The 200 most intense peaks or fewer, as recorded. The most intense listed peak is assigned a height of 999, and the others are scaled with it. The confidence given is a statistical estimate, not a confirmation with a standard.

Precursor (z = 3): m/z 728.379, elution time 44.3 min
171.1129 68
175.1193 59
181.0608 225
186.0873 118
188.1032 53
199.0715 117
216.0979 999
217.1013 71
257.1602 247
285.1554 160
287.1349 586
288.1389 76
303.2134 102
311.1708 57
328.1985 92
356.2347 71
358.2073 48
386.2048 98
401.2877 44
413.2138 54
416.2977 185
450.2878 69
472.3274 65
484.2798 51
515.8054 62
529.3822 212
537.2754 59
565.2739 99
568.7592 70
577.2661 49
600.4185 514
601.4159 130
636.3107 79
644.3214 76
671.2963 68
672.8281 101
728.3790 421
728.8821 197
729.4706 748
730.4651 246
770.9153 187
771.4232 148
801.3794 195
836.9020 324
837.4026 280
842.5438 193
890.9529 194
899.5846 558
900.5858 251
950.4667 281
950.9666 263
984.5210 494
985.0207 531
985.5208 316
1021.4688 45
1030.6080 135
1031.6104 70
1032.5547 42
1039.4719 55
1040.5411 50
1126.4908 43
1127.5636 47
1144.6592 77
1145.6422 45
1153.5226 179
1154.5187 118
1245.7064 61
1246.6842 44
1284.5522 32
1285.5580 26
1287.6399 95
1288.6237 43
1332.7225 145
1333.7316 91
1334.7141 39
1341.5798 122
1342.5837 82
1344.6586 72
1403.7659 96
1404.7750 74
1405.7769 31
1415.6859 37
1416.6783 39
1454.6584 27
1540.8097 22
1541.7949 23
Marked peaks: 171.1129 = AV internal, 188.1032 = a2, 199.0715 = b2-NH3, 216.0979 = b2, 217.1013 = b2 iso1, 287.1349 = b3, 288.1389 = b3 iso1, 303.2134 = y2, 358.2073 = a4, 386.2048 = b4, 416.2977 = y3, 450.2878 = y8 2+, 515.8054 = y9 2+, 529.3822 = y4, 577.2661 = b11 2+, 600.4185 = y5, 671.2963 = b13 2+, 728.3790 = precursor 3+, 770.9153 = y14 2+, 771.4232 = y14 2+ iso1, 842.5438 = y7, 890.9529 = y16-NH3 2+, 984.5210 = y18 2+, 985.0207 = y18 2+ iso1, 985.5208 = y18 2+ iso2, 1021.4688 = b10-H2O, 1030.6080 = y9, 1031.6104 = y9 iso1, 1039.4719 = b10, 1144.6592 = y10, 1153.5226 = b11, 1154.5187 = b11 iso1, 1245.7064 = y11, 1284.5522 = b12, 1285.5580 = b12 iso1, 1332.7225 = y12, 1333.7316 = y12 iso1, 1341.5798 = b13, 1342.5837 = b13 iso1, 1403.7659 = y13, 1404.7750 = y13 iso1, 1405.7769 = y13 iso2, 1454.6584 = b14, 1540.8097 = y14
Match: SQAVQEHASTNMGLEAIIRK
Est. probability: 0.99
Competing matches: n/a
Cleavages seen: 16 of 19
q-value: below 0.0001
From protein: Nuclear receptor corepressor 2 (Ncor2, Q9WU42)
Neutral mass: 2182.115 Da
Residues whose order the peaks leave open: S1-Q2, Q5-E6, R19-K20

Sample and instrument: This sample is of Mus musculus origin. The sample: material: nuclear extract; extract: GFP-trap immunoprecipitate. Digestion protease: trypsin. The spectra come from Q Exactive HF-X, and fragmentation was by HCD.